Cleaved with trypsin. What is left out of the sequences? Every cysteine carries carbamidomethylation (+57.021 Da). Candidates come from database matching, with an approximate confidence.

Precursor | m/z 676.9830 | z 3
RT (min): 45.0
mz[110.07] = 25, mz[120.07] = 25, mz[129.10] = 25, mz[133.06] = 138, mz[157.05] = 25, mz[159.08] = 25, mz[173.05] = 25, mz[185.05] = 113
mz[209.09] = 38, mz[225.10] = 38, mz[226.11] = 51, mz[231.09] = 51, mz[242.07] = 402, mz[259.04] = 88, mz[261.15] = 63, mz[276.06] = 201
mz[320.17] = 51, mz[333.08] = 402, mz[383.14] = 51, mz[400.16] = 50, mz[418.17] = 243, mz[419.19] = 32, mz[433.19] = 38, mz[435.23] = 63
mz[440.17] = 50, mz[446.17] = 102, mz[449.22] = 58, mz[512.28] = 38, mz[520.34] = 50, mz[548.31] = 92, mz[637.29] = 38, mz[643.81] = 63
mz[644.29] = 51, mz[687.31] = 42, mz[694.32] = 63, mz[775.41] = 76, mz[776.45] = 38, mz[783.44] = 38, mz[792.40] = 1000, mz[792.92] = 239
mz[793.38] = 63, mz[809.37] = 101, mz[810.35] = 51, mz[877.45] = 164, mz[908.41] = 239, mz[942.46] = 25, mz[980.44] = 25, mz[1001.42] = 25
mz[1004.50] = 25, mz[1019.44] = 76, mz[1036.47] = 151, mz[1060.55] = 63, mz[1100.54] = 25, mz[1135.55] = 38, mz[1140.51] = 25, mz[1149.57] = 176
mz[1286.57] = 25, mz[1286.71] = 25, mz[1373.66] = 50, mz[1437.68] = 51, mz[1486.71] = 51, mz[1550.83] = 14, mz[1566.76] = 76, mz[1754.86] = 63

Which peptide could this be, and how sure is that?
DCGIPLSHLQVDGGMTSNK (confident)

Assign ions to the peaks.
129.10 y1-H2O
225.10 internal-SH
276.06 b2
333.08 b3
418.17 a4
446.17 b4
637.29 y6
643.81 y12²⁺
687.31 y13²⁺
694.32 y7
792.40 y15²⁺
877.45 y17²⁺
908.41 y9
1019.44 y10-NH3
1036.47 y10
1149.57 y11
1373.66 y13
1486.71 y14
1566.76 y15-NH3

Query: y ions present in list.
y6, y7, y9, y10, y11, y12, y13, y14, y15 and y17.

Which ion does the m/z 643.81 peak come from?
It is y12²⁺ at m/z 643.81: the last 12 residues (HLQVDGGMTSNK), charge 2+.